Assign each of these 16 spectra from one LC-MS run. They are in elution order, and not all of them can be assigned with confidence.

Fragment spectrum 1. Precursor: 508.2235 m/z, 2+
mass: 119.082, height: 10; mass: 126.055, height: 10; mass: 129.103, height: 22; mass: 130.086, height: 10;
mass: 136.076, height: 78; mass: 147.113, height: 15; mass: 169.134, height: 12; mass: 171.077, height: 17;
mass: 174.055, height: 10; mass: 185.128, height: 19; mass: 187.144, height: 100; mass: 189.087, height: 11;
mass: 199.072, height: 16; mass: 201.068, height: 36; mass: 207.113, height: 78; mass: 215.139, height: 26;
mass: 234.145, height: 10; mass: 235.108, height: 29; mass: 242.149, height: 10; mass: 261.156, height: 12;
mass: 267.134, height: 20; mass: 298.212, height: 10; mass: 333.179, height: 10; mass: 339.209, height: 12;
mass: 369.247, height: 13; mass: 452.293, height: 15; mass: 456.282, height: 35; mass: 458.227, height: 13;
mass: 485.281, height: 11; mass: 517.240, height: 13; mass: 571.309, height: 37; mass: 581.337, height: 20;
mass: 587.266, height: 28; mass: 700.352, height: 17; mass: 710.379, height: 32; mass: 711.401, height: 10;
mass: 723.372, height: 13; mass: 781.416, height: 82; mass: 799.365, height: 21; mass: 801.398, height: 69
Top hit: ESC[+125.0477]DSALR[+10.0083]
Chance of being right: 90%
Other candidates: none found
Species: Homo sapiens
Interpreted peaks: 185.13 is y(1) | 189.09 is a(2) | 199.07 is b(2)-H2O | 298.21 is y(2) | 369.25 is y(3) | 456.28 is y(4) | 571.31 is y(5) | 799.37 is y(6)

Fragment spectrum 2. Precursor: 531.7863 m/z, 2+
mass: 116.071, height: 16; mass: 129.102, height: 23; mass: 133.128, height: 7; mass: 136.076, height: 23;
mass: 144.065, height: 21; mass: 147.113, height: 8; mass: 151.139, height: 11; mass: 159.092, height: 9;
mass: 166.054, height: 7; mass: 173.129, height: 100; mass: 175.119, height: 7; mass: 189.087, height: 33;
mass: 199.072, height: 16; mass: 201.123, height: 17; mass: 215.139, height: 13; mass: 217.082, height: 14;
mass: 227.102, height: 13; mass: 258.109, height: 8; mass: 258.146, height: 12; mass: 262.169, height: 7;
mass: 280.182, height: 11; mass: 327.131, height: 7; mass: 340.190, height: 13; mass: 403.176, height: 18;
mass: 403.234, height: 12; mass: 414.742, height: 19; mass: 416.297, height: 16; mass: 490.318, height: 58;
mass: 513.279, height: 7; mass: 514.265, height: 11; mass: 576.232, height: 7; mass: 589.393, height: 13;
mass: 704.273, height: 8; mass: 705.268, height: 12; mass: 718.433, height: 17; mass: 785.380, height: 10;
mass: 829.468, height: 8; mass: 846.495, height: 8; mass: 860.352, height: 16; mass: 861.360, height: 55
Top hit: DTQEVPLEK(+4)
Chance of being right: 99%
Other candidates: none found
Modified residues: a SILAC label on K9
Calculated monoisotopic mass: 1061.5543 Da
Share of listed intensity explained: 35%
Interpreted peaks: 133.13 is y(1)-H2O | 151.14 is y(1) | 189.09 is a(2) | 199.07 is b(2)-H2O | 217.08 is b(2) | 262.17 is y(2)-H2O | 280.18 is y(2) | 327.13 is b(3)-H2O | 340.19 is PLE internal | 414.74 is y(7)-H2O++ | 490.32 is y(4) | 589.39 is y(5) | 718.43 is y(6) | 829.47 is y(7)-NH3 | 846.50 is y(7)

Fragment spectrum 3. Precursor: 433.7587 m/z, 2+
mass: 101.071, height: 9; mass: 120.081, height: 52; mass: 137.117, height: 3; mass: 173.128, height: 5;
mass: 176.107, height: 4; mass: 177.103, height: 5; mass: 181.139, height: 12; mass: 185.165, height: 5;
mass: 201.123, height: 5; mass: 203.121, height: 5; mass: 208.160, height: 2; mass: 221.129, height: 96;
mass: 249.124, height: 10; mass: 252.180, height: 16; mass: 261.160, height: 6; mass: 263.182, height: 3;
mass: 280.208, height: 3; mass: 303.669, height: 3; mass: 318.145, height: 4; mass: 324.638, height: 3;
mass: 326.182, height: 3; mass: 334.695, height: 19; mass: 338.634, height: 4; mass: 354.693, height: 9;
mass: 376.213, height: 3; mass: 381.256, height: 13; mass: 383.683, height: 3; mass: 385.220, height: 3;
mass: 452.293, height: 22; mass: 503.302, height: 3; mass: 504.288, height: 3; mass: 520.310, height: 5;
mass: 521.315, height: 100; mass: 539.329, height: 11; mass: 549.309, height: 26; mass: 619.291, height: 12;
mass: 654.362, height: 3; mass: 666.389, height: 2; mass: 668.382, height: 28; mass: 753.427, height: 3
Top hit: LSVTVDPK(+8)
Chance of being right: 40%
Other candidates: none found
Interpreted peaks: 137.12 is y(1)-H2O | 173.13 is a(2) | 201.12 is b(2) | 252.18 is y(2) | 549.31 is y(5)-H2O | 666.39 is y(6) | 753.43 is y(7)

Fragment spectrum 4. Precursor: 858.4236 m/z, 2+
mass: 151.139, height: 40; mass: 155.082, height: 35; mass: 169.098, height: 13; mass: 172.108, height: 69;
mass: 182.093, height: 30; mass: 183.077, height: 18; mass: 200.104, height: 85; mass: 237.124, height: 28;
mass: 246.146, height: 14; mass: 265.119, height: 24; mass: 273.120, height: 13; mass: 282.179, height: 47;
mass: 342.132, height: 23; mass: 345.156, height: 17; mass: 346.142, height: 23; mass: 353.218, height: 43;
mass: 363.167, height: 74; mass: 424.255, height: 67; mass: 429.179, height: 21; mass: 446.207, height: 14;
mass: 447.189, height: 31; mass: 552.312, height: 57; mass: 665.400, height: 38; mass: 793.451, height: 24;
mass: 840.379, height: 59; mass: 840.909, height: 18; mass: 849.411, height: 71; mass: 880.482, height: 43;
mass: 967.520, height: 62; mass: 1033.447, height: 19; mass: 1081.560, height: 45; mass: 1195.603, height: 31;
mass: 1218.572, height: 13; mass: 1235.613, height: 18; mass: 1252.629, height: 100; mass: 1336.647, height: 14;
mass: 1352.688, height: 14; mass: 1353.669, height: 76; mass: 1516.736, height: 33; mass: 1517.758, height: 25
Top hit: QAYTGNNSSQIQAAMK(+4)
Chance of being right: 99%
Other candidates: none found
Modified residues: a SILAC label on K16
Calculated monoisotopic mass: 1714.8246 Da
Share of listed intensity explained: 84%
Species: Homo sapiens
Interpreted peaks: 151.14 is y(1) | 172.11 is a(2) | 182.09 is b(2)-H2O | 183.08 is b(2)-NH3 | 200.10 is b(2) | 237.12 is YT-CO internal | 265.12 is YT internal | 273.12 is TGN internal | 282.18 is y(2) | 345.16 is b(3)-H2O | 346.14 is b(3)-NH3 | 353.22 is y(3) | 363.17 is b(3) | 424.26 is y(4) | 446.21 is b(4)-H2O | 447.19 is b(4)-NH3 | 552.31 is y(5) | 665.40 is y(6) | 793.45 is y(7) | 849.41 is precursor-H2O++ | 880.48 is y(8) | 967.52 is y(9) | 1033.45 is b(10)-H2O | 1081.56 is y(10) | 1195.60 is y(11) | 1235.61 is y(12)-NH3 | 1252.63 is y(12) | 1336.65 is y(13)-NH3 | 1353.67 is y(13) | 1516.74 is y(14)

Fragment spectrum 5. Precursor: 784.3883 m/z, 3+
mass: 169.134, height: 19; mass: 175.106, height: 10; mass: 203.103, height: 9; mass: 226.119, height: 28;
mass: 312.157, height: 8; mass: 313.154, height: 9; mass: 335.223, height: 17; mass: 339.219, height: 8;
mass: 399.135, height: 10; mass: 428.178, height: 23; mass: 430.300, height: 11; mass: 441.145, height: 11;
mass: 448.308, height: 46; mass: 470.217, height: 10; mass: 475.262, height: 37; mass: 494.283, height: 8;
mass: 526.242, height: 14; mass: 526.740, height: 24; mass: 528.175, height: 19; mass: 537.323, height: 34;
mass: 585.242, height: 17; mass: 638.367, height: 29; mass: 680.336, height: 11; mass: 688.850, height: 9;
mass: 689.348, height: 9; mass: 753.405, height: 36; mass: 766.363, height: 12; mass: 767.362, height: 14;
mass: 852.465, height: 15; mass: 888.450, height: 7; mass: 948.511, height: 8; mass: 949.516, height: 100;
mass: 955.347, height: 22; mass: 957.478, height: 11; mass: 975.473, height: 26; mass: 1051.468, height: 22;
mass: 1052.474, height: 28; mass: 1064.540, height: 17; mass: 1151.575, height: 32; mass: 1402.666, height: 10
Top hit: TTK[+4.0251]IPC[+125.0477]DSPQSDPVDTPTSTK[+4.0251]
Chance of being right: 90%
Other candidates: none found
Species: Homo sapiens
Interpreted peaks: 175.11 is a(2) | 203.10 is b(2) | 226.12 is PQ internal | 312.16 is DPV internal | 313.15 is SPQ internal | 335.22 is b(3) | 339.22 is y(3) | 428.18 is DSPQ internal | 430.30 is b(4)-H2O | 441.15 is PC[+125.0477]D internal | 448.31 is b(4) | 475.26 is y(9)++ | 528.18 is PC[+125.0477]DS internal | 537.32 is y(5) | 638.37 is y(6) | 680.34 is y(13)-NH3++ | 688.85 is y(13)++ | 689.35 is y(13)++ isotope | 852.47 is y(8) | 888.45 is b(7) | 949.52 is y(9) | 957.48 is b(8)-H2O | 975.47 is b(8) | 1064.54 is y(10) | 1151.58 is y(11) | 1402.67 is b(12)

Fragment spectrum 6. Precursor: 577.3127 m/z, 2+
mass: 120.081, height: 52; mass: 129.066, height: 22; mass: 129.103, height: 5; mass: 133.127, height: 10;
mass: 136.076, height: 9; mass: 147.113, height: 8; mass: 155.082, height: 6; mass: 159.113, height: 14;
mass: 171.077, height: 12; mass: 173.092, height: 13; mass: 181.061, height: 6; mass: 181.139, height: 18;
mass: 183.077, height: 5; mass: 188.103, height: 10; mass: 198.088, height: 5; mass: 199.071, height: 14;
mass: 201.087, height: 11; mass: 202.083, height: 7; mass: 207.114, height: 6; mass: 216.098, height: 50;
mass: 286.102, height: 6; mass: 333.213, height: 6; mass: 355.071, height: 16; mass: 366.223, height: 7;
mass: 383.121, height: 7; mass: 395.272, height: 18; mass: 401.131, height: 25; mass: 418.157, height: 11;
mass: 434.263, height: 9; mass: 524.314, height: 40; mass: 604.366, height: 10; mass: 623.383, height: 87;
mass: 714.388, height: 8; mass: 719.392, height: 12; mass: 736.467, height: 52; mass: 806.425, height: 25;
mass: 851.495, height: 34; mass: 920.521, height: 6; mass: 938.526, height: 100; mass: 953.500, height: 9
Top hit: TNSDIVETLR(+6)
Chance of being right: 99%
Other candidates: none found
Modified residues: a heavy SILAC label on R10
Calculated monoisotopic mass: 1152.6082 Da
Share of listed intensity explained: 62%
Interpreted peaks: 181.14 is y(1) | 188.10 is a(2) | 198.09 is b(2)-H2O | 199.07 is b(2)-NH3 | 202.08 is NS internal | 216.10 is b(2) | 286.10 is b(3)-NH3 | 395.27 is y(3) | 401.13 is b(4)-NH3 | 418.16 is b(4) | 524.31 is y(4) | 623.38 is y(5) | 736.47 is y(6) | 851.50 is y(7) | 920.52 is y(8)-H2O | 938.53 is y(8)

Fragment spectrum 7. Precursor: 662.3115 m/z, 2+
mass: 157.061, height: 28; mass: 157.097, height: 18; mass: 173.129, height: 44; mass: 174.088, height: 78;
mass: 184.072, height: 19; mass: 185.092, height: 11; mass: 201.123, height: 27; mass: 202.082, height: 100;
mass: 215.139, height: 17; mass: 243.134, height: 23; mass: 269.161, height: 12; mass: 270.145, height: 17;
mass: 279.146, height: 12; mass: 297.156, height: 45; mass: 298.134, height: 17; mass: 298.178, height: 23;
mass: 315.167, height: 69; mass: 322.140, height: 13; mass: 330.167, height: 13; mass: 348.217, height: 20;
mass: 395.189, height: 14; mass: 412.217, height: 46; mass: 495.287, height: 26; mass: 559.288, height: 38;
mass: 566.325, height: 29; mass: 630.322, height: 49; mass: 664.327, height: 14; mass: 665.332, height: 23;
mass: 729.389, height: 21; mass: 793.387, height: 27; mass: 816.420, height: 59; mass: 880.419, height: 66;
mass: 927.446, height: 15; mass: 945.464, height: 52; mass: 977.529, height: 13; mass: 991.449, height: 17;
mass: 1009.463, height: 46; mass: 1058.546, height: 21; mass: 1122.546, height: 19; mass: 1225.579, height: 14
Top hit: NSLESYAFNM(ox)K(+4)
Chance of being right: 99%
Other candidates: none found
Modified residues: oxidation on M10 and a SILAC label on K11
Calculated monoisotopic mass: 1322.6115 Da
Share of listed intensity explained: 84%
Species: Homo sapiens
Interpreted peaks: 173.13 is SL-CO internal | 174.09 is a(2) | 184.07 is b(2)-H2O | 201.12 is SL internal | 202.08 is b(2) | 215.14 is LE-CO internal | 243.13 is LE internal | 297.16 is b(3)-H2O | 298.18 is y(2) | 315.17 is b(3) | 322.14 is SYA internal | 330.17 is SLE internal | 348.22 is y(3)-CH4SO | 395.19 is y(3)-NH3 | 412.22 is y(3) | 495.29 is y(4)-CH4SO | 559.29 is y(4) | 566.33 is y(5)-CH4SO | 630.32 is y(5) | 729.39 is y(6)-CH4SO | 793.39 is y(6) | 816.42 is y(7)-CH4SO | 880.42 is y(7) | 945.46 is y(8)-CH4SO | 991.45 is y(8)-H2O | 1009.46 is y(8) | 1058.55 is y(9)-CH4SO | 1122.55 is y(9)

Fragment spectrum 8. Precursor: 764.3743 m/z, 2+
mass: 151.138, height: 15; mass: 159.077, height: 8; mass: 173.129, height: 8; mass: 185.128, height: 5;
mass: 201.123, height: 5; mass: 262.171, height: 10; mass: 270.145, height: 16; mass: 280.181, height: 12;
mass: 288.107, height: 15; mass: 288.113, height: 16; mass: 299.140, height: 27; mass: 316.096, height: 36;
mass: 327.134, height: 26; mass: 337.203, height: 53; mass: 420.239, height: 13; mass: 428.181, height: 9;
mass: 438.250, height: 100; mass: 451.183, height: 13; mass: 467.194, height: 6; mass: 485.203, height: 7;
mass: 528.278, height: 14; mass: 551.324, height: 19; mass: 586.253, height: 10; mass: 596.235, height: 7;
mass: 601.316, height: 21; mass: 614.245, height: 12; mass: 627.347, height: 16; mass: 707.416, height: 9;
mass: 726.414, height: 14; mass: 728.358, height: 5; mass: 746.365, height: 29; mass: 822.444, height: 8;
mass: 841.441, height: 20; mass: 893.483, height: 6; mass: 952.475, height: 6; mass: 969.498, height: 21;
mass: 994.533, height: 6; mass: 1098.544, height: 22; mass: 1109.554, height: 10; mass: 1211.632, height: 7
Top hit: SSLMDTADGVPVSSR(+6)
Chance of being right: 90%
Other candidates: none found
Modified residues: a heavy SILAC label on R15
Calculated monoisotopic mass: 1526.7342 Da
Share of listed intensity explained: 11%
Species: Homo sapiens
Interpreted peaks: 270.15 is b(3)-H2O | 551.32 is y(5) | 707.42 is y(7) | 822.44 is y(8) | 893.48 is y(9) | 994.53 is y(10) | 1109.55 is y(11)

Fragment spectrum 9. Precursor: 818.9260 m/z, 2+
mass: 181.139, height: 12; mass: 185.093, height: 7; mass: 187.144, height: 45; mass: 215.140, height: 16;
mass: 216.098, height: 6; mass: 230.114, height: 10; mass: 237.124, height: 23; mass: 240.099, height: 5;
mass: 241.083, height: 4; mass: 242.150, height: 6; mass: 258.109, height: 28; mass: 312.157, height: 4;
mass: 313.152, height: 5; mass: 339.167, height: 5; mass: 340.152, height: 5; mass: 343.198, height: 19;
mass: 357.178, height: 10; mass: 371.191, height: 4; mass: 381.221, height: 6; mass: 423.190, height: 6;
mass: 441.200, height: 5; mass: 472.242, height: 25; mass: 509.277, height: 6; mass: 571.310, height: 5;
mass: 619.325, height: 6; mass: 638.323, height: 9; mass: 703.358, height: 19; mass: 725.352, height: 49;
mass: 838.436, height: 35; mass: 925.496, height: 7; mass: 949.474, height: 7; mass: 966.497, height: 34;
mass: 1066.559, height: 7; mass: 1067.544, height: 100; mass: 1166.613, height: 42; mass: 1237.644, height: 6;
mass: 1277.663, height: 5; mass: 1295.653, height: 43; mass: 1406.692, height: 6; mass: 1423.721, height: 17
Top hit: TLQEVTQLSQEAQR(+6)
Chance of being right: 50%
Other candidates: none found
Interpreted peaks: 181.14 is y(1) | 187.14 is a(2) | 215.14 is b(2) | 339.17 is QEV-H2O internal | 343.20 is b(3) | 357.18 is QEV internal | 371.19 is LQE internal | 472.24 is b(4) | 509.28 is y(4) | 571.31 is b(5) | 619.33 is y(5)-H2O | 703.36 is y(12)-NH3++ | 1066.56 is y(9)

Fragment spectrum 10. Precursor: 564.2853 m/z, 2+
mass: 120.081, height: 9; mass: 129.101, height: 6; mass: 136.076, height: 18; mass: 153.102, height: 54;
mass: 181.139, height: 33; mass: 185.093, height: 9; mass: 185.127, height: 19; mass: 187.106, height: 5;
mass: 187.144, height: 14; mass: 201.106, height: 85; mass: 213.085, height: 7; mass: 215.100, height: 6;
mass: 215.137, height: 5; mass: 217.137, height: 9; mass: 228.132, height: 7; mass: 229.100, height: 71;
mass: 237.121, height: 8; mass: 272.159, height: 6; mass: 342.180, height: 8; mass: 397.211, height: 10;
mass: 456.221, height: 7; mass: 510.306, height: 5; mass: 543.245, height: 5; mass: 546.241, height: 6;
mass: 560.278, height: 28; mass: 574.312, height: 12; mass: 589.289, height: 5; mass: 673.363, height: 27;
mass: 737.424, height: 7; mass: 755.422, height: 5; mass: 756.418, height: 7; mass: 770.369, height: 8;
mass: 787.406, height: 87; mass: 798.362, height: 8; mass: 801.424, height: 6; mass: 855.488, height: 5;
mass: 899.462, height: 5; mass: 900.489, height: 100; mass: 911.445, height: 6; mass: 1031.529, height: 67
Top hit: DPNNLFM(ox)VR(+6)
Chance of being right: 55%
Other candidates: none found
Interpreted peaks: 120.08 is imm(F) | 181.14 is y(1) | 185.09 is a(2) | 213.09 is b(2) | 574.31 is y(4) | 801.42 is y(6)

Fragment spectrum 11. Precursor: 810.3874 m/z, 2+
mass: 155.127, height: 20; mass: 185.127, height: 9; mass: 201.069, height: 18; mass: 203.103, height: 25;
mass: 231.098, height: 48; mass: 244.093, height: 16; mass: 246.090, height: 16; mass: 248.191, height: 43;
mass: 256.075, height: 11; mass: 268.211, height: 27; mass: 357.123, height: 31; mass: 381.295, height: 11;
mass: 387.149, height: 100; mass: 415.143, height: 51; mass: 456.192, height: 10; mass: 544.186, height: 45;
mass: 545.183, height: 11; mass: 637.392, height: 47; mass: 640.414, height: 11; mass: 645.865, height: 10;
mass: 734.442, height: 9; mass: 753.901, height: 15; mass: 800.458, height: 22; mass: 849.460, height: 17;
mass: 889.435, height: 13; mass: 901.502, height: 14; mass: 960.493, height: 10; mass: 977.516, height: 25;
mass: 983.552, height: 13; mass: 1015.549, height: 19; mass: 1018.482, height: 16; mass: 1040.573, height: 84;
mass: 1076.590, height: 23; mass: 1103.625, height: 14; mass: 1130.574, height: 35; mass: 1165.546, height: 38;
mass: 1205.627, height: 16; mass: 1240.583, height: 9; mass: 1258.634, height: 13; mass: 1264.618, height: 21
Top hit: TEMQDNTYPEILR(+10)
Chance of being right: 99%
Other candidates: none found
Modified residues: a heavy SILAC label on R13
Calculated monoisotopic mass: 1618.7536 Da
Share of listed intensity explained: 24%
Species: Homo sapiens
Interpreted peaks: 185.13 is y(1) | 203.10 is a(2) | 231.10 is b(2) | 637.39 is y(5) | 800.46 is y(6) | 901.50 is y(7) | 1015.55 is y(8) | 1130.57 is y(9) | 1258.63 is y(10)

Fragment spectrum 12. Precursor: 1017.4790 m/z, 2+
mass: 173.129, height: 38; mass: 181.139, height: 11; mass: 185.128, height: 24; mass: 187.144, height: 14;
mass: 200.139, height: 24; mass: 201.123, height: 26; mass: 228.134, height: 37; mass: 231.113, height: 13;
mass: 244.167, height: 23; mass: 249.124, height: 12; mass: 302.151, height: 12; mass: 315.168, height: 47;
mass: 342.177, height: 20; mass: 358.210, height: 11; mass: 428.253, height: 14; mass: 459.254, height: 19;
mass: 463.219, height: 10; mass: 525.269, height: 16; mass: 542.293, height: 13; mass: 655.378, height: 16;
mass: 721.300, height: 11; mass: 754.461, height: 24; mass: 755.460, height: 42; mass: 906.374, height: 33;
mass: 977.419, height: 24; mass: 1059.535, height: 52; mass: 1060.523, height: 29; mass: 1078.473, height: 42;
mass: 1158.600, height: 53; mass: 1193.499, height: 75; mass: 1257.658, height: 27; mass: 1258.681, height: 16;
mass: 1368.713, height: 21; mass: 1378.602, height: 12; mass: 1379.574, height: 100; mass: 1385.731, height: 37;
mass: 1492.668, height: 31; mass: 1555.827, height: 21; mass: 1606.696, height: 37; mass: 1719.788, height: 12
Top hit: TVNLNLWDTAGQEEYDR(+10)
Chance of being right: 99%
Other candidates: none found
Modified residues: a heavy SILAC label on R17
Calculated monoisotopic mass: 2032.9366 Da
Share of listed intensity explained: 59%
Species: Homo sapiens
Interpreted peaks: 173.13 is a(2) | 185.13 is y(1) | 200.14 is NL-CO internal | 201.12 is b(2) | 228.13 is NL internal | 315.17 is b(3) | 342.18 is NLN internal | 428.25 is b(4) | 463.22 is y(3) | 525.27 is b(5)-NH3 | 542.29 is b(5) | 655.38 is b(6) | 721.30 is y(5) | 906.37 is y(7) | 977.42 is y(8) | 1078.47 is y(9) | 1193.50 is y(10) | 1379.57 is y(11) | 1492.67 is y(12) | 1606.70 is y(13) | 1719.79 is y(14)

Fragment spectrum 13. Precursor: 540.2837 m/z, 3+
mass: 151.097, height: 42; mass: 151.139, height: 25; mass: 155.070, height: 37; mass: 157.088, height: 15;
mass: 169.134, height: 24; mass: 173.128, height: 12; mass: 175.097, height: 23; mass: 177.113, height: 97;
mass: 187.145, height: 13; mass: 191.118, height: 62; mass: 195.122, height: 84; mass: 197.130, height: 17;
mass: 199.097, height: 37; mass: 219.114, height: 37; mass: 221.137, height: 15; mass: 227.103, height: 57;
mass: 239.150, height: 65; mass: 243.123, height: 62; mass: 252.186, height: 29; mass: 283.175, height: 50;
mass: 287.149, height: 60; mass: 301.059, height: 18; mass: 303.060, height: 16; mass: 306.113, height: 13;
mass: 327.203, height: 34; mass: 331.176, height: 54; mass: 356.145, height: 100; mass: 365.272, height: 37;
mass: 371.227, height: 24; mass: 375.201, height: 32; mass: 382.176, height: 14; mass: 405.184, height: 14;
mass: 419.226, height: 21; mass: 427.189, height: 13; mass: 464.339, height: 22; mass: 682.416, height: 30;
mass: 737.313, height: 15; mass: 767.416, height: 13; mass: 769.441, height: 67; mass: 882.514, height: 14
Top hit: AFYPEEISSMVLTK(+4)
Chance of being right: 99%
Other candidates: none found
Modified residues: a SILAC label on K14
Calculated monoisotopic mass: 1617.8262 Da
Share of listed intensity explained: 34%
Interpreted peaks: 151.14 is y(1) | 191.12 is a(2) | 219.11 is b(2) | 252.19 is y(2) | 306.11 is SSM internal | 356.15 is PEE internal | 365.27 is y(3) | 382.18 is b(3) | 405.18 is SSMV internal | 464.34 is y(4) | 682.42 is y(6) | 737.31 is b(6) | 769.44 is y(7) | 882.51 is y(8)

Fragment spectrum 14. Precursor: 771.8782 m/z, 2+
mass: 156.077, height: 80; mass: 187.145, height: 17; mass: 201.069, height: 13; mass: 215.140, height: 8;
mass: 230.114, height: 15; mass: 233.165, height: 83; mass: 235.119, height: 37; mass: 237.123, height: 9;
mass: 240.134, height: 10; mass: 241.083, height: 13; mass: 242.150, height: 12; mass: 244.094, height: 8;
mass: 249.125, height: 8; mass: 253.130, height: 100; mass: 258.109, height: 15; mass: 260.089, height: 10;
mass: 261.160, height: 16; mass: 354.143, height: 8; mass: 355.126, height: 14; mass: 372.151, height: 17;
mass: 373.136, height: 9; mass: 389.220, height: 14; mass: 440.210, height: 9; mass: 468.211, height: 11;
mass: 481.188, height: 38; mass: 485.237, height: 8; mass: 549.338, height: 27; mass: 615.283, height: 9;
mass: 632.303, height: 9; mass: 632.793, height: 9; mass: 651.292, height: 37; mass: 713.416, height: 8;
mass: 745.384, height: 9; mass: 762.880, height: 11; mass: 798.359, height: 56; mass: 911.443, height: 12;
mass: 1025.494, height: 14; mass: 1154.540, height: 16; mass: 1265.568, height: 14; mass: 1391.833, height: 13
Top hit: FIQENIFGIC[+125.0477]PH
Chance of being right: 90%
Other candidates: none found
Species: Homo sapiens
Interpreted peaks: 156.08 is y(1) | 230.11 is QE-CO internal | 233.17 is a(2) | 235.12 is y(2)-H2O | 242.15 is IQ internal | 244.09 is EN internal | 253.13 is y(2) | 258.11 is QE internal | 261.16 is b(2) | 354.14 is QEN-H2O internal | 372.15 is QEN internal | 389.22 is b(3) | 481.19 is y(3) | 485.24 is IQEN internal | 615.28 is b(5)-NH3 | 632.30 is b(5) | 632.79 is y(10)-H2O++ | 651.29 is y(5) | 745.38 is b(6) | 762.88 is precursor-H2O++ | 798.36 is y(6) | 911.44 is y(7) | 1025.49 is y(8) | 1154.54 is y(9) | 1265.57 is y(10)-NH3

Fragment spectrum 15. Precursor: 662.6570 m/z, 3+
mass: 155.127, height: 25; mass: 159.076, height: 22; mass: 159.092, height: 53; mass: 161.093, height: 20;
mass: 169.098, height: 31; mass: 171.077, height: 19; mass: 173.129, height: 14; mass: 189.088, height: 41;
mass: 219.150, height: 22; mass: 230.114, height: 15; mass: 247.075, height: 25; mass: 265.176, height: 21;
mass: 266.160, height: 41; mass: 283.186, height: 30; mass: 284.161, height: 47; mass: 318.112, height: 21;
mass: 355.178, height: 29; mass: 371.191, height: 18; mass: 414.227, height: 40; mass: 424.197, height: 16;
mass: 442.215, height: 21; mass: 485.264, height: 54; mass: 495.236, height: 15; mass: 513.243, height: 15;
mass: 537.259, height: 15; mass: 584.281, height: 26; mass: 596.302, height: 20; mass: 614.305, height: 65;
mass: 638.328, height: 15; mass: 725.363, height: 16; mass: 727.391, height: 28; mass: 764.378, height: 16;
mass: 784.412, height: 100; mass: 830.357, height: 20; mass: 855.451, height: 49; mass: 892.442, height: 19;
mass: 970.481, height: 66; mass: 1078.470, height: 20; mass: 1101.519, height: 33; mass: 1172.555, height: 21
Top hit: TSLPAWSAAMDAGLEAMQK(+8)
Chance of being right: 99%
Other candidates: none found
Modified residues: a heavy SILAC label on K19
Calculated monoisotopic mass: 1984.9478 Da
Share of listed intensity explained: 85%
Species: Homo sapiens
Interpreted peaks: 155.13 is y(1) | 159.08 is SA internal | 159.09 is imm(W) | 161.09 is a(2) | 169.10 is PA internal | 171.08 is b(2)-H2O | 189.09 is b(2) | 230.11 is SAA internal | 247.08 is MD internal | 265.18 is y(2)-H2O | 266.16 is y(2)-NH3 | 283.19 is y(2) | 284.16 is b(3)-H2O | 318.11 is AMD internal | 355.18 is PAW internal | 371.19 is AGLE internal | 414.23 is y(3) | 485.26 is y(4) | 513.24 is PAWSA internal | 584.28 is PAWSAA internal | 596.30 is y(5)-H2O | 614.31 is y(5) | 638.33 is b(6)-H2O | 725.36 is b(7)-H2O | 727.39 is y(6) | 784.41 is y(7) | 855.45 is y(8) | 970.48 is y(9) | 1101.52 is y(10) | 1172.56 is y(11)

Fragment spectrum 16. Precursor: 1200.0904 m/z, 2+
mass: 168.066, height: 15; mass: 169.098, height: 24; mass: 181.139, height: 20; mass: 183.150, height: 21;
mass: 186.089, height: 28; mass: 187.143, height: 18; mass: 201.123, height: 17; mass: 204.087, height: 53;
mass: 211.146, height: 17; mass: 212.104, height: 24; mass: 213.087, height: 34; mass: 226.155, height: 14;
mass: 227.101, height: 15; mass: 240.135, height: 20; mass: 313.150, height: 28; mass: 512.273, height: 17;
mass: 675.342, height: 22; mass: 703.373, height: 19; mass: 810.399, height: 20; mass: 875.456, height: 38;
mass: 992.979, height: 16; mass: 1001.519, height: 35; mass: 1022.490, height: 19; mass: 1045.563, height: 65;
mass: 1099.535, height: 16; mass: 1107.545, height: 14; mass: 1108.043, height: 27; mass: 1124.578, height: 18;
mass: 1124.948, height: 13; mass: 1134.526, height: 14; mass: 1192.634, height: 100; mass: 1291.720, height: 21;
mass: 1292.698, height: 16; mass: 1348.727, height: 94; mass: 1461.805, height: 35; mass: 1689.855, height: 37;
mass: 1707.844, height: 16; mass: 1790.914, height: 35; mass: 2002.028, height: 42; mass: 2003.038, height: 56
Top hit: ANPDPNTC[+125.0477]LGVFGLSLYTTER[+6.0201]
Chance of being right: 90%
Other candidates: none found
Species: Homo sapiens
Interpreted peaks: 181.14 is y(1) | 186.09 is b(2) | 201.12 is LS internal | 212.10 is NP internal | 213.09 is PD internal | 313.15 is PNT internal | 512.27 is y(4) | 675.34 is y(5) | 875.46 is y(7) | 992.98 is y(17)-NH3++ | 1001.52 is y(17)++ | 1045.56 is y(9) | 1107.55 is y(19)++ | 1108.04 is y(19)++ isotope | 1192.63 is y(10) | 1291.72 is y(11) | 1348.73 is y(12) | 1461.81 is y(13) | 1689.86 is y(14) | 1790.91 is y(15) | 2002.03 is y(17) | 2003.04 is y(17) isotope

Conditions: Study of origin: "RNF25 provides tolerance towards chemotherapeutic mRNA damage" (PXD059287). The sample derives from Homo sapiens. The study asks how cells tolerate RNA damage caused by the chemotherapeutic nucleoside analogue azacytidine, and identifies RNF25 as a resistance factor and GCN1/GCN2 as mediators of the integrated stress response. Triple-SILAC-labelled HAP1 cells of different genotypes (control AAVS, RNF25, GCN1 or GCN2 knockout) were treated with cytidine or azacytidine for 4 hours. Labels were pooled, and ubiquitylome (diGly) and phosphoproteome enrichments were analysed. Conditions of this sample: strain: HAP1; material: cells; dose: 5 µM; time: 4 hours; extract: diGly (ubiquitin remnant) peptide enrichment. Proteins were proteolysed with trypsin. Instrument: Q Exactive Plus; fragmentation: HCD.